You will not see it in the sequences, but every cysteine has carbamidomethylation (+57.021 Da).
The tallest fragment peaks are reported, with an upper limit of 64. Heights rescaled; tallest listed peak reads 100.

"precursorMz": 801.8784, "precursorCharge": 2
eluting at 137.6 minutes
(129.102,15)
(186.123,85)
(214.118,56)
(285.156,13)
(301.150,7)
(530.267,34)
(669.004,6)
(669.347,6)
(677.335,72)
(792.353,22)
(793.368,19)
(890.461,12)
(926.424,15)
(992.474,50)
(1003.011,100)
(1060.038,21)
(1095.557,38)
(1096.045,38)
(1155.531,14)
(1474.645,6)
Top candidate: KGDFYSIDFPSNGR, secure
Modified residues: none
Precursor error: -3.2 ppm
Explained intensity: 52%
Bond coverage: 8 of 13
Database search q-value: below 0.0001
Protein's organism: Pseudomonas putida
Order not fixed by the main ion series: S6-I7, P10-R14
Peaks accounted for: 186.123 (b2) | 677.335 (y6) | 992.474 (y9) | 530.267 (y5) | 792.353 (y7) | 793.368 (p-NH3++) | 926.424 (b8) | 1155.531 (y10) | 301.150 (b3) | 1474.645 (y13)

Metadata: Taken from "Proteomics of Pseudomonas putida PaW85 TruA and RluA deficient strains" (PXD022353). Sample organism: Pseudomonas putida KT2440. Sample details: strain: PaW85 (KT2440 isogenic); material: whole cells; genotype: rluA deletion; medium: M9 glucose + casamino acids; time: mid-log phase. The digest was prepared with trypsin. Source instrument: LTQ Orbitrap XL.